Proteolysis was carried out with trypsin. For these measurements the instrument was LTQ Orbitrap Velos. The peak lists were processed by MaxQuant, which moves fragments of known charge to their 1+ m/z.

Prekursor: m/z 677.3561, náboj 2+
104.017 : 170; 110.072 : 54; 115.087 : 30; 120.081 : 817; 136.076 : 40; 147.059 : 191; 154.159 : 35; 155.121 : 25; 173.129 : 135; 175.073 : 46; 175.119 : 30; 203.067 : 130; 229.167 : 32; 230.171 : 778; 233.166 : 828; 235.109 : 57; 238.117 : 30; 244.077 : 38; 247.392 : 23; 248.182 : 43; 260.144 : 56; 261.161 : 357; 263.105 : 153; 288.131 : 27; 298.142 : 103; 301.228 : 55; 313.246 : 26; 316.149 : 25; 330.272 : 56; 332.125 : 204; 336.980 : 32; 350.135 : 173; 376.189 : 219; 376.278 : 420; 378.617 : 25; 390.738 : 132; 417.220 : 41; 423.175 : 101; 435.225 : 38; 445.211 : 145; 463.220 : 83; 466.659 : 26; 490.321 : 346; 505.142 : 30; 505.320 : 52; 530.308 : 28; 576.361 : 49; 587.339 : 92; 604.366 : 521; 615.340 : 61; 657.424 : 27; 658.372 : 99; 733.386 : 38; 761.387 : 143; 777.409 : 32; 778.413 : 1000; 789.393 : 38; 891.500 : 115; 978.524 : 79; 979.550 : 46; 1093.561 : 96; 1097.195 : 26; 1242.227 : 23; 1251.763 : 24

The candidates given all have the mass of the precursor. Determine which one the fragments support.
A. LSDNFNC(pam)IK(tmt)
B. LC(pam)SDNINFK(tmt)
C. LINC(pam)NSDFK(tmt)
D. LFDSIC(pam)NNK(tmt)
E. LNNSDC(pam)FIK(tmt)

D (LFDSIC(pam)NNK(tmt)).

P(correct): 99%
Matched peaks: {"y1+": 376.278, "y2+": 490.321, "y3+": 604.366, "y4+": 778.413, "y5+": 891.500, "y6+": 978.524, "y7+": 1093.561, "b2+": 261.161, "b3+": 376.189, "b4+": 463.220, "y3-NH3+": 587.339, "y4-NH3+": 761.387, "b4-H2O+": 445.211, "a2+": 233.166, "a4+": 435.225, "DS-CO internal": 175.073, "DS internal": 203.067, "FD-CO internal": 235.109, "FD internal": 263.105, "FDS-H2O internal": 332.125, "FDS internal": 350.135, "Imm-F": 120.081, "cleaved tag": 230.171}